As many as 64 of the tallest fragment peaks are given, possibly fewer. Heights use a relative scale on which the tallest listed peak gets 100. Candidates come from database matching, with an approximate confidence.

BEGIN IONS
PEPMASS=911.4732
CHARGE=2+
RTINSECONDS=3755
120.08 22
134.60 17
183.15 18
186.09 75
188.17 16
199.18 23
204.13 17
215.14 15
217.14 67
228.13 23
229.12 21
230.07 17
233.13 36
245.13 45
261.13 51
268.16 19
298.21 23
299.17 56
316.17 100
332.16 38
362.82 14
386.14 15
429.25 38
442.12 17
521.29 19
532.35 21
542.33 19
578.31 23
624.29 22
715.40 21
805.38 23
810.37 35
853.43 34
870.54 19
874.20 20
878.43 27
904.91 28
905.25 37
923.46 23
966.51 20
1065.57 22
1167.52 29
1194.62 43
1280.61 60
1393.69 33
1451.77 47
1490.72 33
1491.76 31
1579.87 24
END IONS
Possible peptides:
1. MIALILDEIADEYQGK | 75%
Measured neutral mass: 1820.932 Da
Annotated peaks: b3 316.17; a2 217.14; y11 1280.61; b2 245.13; b4 429.25; y7 810.37; b13 1490.72; y12 1393.69; y10 1167.52; internal-IAL 298.21; y8 923.46; y5 624.29; b5 542.33; y2 204.13

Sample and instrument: Species listed for the study: Escherichia coli and Saccharomyces cerevisiae. Digestion: trypsin. Spectra from Orbitrap Exploris 480, fragmentation method HCD.